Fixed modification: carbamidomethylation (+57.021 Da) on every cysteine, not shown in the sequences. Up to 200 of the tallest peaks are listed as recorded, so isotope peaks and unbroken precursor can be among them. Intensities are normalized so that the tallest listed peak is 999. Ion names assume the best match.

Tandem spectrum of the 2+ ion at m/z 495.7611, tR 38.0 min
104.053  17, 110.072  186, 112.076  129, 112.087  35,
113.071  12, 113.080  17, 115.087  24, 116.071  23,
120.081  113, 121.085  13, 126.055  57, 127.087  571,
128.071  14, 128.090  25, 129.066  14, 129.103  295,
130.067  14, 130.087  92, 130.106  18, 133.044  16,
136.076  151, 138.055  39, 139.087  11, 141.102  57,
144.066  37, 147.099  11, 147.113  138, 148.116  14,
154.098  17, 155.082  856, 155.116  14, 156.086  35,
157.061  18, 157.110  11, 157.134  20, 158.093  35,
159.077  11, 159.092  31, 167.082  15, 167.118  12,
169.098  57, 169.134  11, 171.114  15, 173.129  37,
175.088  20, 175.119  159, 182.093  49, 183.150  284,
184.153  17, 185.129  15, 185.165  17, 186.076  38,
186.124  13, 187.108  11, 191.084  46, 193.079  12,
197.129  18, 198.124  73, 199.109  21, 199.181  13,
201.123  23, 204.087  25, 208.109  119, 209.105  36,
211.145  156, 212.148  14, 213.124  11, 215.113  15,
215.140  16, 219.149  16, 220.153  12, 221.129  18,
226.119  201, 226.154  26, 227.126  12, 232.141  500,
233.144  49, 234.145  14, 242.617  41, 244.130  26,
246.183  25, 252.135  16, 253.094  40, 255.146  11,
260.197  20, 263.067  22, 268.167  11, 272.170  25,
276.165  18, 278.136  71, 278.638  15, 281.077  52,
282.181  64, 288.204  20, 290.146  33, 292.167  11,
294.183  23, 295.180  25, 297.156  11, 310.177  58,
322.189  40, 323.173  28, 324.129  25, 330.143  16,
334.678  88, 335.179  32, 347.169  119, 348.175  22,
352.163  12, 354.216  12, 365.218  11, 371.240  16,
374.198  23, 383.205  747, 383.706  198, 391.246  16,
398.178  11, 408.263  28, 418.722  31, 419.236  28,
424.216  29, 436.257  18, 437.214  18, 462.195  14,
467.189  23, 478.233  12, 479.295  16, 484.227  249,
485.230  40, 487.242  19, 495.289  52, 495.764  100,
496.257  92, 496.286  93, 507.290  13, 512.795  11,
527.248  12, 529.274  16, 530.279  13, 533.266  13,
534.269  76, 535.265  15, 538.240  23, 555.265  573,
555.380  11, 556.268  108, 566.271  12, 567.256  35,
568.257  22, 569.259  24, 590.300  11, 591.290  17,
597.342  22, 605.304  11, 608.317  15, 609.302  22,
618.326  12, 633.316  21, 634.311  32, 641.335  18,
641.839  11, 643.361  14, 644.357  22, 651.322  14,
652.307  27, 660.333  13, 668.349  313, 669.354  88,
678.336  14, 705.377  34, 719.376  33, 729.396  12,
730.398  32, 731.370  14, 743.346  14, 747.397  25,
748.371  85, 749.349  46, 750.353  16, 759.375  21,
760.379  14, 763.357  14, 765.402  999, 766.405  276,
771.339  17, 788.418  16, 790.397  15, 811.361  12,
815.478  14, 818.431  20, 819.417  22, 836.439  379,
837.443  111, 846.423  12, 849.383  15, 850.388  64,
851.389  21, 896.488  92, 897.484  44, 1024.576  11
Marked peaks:
175.119 y1 +R
232.141 y2 +G
347.169 y3 +D
484.227 y4 +H
555.265 y5 +A
278.136 y5^2
668.349 y6 +L
334.678 y6^2
765.402 y7 +P
383.205 y7^2
836.439 y8 +A
418.722 y8^2
155.082 b2 +GP
226.119 b3 +A
323.173 b4 +P
436.257 b5 +L
507.290 b6 +A
644.357 b7 +H
759.375 b8 +D
157.110 y1-18
158.093 y1-17
215.113 y2-17
330.143 y3-17
538.240 y5-17
651.322 y6-17
747.397 y7-18
748.371 y7-17
374.198 y7-18^2
818.431 y8-18
819.417 y8-17
208.109 b3-18
127.087 a2
198.124 a3
295.180 a4
408.263 a5
479.295 a6
495.764 parent^2
141.102 internal-PA-28
157.134 internal-LA-28
169.098 internal-PA
183.150 internal-PL-28
185.129 internal-LA
209.105 internal-AH
211.145 internal-PL
253.094 internal-HD
282.181 internal-APL
322.189 internal-LAH
324.129 internal-AHD
437.214 internal-LAHD
534.269 internal-PLAHD
591.290 internal-PLAHDG
110.072 imm H
112.087 imm R-17
128.090 a2 iso1
156.086 b2 iso1
184.153 internal-PL-28 iso1
212.148 internal-PL iso1
233.144 y2 iso1
234.145 y2 iso2
278.638 y5^2 iso1
335.179 y6^2 iso1
348.175 y3 iso1
383.706 y7^2 iso1
485.230 y4 iso1
556.268 y5 iso1
669.354 y6 iso1
760.379 b8 iso1
766.405 y7 iso1
837.443 y8 iso1
Ranking:
1. GPAPLAHDGR, 0.99
Calculated monoisotopic mass: 989.5043 Da; Explained intensity: 70%; Backbone bonds with an ion: 8 of 9; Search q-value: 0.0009; Organism: Bombyx mori; Precursor neutral mass: 989.508 Da; Specificity: one end was not made by the enzyme

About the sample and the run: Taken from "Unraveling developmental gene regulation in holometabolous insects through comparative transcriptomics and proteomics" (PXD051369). Sample: Bombyx mori. The sample: material: whole animal; time: pupa, day 3 post-pupation; stage: pupa. Enzyme used for proteolysis: trypsin. The spectra come from Orbitrap Exploris 480, and fragmentation was by HCD.